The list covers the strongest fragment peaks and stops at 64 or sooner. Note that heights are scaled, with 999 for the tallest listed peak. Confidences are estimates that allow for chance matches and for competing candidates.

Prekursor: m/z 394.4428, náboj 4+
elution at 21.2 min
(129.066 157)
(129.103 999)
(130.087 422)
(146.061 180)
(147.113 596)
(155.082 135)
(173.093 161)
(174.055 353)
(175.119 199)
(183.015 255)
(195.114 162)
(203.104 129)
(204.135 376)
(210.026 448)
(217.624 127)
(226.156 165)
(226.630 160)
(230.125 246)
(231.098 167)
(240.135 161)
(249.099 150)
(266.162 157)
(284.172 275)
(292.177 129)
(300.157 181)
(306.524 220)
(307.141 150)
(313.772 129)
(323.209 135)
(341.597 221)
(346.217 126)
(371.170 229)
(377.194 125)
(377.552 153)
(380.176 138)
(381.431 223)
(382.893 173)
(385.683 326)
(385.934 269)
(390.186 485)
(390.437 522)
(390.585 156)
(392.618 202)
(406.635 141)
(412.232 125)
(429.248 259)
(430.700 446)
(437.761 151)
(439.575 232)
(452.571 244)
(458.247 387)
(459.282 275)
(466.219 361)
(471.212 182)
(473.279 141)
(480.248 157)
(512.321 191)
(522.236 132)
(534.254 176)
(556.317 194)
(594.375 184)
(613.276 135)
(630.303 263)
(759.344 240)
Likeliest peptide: KKEEEATEW[Dioxidation]QHK, probability 90%
Modifications: dioxidation on W9; Calculated monoisotopic mass: 1573.7372 Da; Cleavages seen: 8 of 11; Source protein: Radixin (RDX, P35241); Protein positions: 437-448; Observed mass: 1573.742 Da
Fragment assignments: [(147.113, "y1"), (284.172, "y2"), (412.232, "y3"), (630.303, "y4"), (759.344, "y5"), (380.176, "y5(2+)"), (430.700, "y6(2+)"), (466.219, "y7(2+)"), (129.103, "b2(2+)"), (130.087, "y1-NH3"), (266.162, "y2-H2O"), (613.276, "y4-NH3"), (307.141, "y4-NH3(2+)"), (371.170, "y5-H2O(2+)"), (390.186, "parent-NH3(4+)"), (390.437, "parent-NH3(4+) iso1")]

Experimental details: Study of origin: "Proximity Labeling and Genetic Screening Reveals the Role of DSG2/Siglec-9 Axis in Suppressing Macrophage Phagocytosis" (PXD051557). Sample species: Homo sapiens. Recorded for this sample: strain: A375 melanoma cell line; material: cells; extract: streptavidin enrichment of biotinylated proteins. The sample was digested using trypsin. The mass spectrometer used was Q Exactive, with HCD as the fragmentation method.